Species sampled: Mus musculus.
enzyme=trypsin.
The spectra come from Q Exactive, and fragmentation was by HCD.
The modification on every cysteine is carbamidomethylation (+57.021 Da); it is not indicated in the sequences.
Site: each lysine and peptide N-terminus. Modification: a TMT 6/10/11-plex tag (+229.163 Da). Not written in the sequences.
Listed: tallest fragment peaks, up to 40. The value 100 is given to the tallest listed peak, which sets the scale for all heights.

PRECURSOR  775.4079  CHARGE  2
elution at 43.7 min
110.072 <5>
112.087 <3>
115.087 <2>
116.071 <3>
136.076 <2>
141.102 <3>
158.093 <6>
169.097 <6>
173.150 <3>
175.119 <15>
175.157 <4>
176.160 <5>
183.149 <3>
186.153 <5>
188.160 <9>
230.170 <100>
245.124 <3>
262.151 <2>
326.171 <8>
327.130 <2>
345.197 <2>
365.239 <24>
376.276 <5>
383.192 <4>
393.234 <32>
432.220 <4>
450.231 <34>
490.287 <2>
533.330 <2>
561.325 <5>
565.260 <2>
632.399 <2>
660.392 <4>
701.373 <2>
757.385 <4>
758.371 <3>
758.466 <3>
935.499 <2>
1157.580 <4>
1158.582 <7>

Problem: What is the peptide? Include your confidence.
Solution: YPAVDPLDSTSR, very high, 99%

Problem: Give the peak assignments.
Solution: 112.09 = imm. R-NH3 | 136.08 = imm. Y | 141.10 = int PA-CO | 158.09 = y1-NH3 | 169.10 = int PA | 175.12 = y1 | 230.17 = intact tag | 245.12 = y2-NH3 | 262.15 = y2 | 326.17 = int DPL | 365.24 = a1 | 383.19 = int PAVD | 393.23 = b1 | 432.22 = y4-H2O | 450.23 = y4 | 490.29 = b2 | 533.33 = a3 | 561.33 = b3 | 565.26 = y5 | 632.40 = a4 | 660.39 = b4 | 757.39 = y7-H2O | 758.37 = y7-NH3 | 1157.58 = y11

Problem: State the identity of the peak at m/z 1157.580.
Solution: m/z 1157.580: y11, the last 11 residues (PAVDPLDSTSR), charge 1+.

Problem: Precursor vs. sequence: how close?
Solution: Taking 775.4066 as the calculated m/z, the error equals +1.7 ppm.

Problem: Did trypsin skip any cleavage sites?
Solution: Count: 0.